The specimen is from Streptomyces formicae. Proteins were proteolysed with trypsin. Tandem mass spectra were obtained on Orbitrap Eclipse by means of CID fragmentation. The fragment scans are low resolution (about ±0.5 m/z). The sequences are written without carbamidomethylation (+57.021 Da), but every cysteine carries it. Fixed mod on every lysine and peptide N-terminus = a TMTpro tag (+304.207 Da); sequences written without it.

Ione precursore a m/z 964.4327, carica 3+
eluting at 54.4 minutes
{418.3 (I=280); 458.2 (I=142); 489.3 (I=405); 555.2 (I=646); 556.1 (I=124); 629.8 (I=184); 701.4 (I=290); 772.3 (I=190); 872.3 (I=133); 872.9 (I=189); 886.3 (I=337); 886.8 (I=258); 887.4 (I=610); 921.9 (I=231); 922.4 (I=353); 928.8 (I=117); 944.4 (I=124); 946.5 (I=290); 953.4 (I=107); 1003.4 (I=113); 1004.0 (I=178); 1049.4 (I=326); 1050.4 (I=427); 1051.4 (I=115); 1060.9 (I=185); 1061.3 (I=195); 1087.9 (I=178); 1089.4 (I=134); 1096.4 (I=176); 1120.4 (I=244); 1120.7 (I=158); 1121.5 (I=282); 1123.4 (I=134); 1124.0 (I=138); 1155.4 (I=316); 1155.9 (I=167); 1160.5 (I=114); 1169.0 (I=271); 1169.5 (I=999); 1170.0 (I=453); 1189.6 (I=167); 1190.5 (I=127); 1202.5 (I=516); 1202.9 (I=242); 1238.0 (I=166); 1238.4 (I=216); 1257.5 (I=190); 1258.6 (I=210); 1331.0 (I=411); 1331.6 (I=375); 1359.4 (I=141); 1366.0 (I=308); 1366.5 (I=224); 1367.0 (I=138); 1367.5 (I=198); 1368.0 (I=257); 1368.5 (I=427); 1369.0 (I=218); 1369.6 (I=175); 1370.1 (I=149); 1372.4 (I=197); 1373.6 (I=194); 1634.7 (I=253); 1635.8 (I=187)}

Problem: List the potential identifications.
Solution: LAPDQECAGCLDHAYNGCPPEGR
Certainty: high

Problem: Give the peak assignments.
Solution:
458.2,y4
555.2,y5
772.3,y7
886.3,y8
1049.4,y9
1120.4,y10
1257.5,y11
1372.4,y12
887.4,y16++
1096.4,y19++
1202.5,y21++
1238.0,y22++
418.3,b1
489.3,b2
701.4,b4
1189.6,b8
1634.7,b12
886.8,b13++
922.4,b14++
1003.4,b15++
1060.9,b16++
1089.4,b17++
1169.5,b18++
1331.0,b21++
1359.4,b22++
1160.5,b18-NH3++ or b18-H2O++
556.1,y5 isotope
1190.5,b8 isotope
1373.6,y12 isotope
1635.8,b12 isotope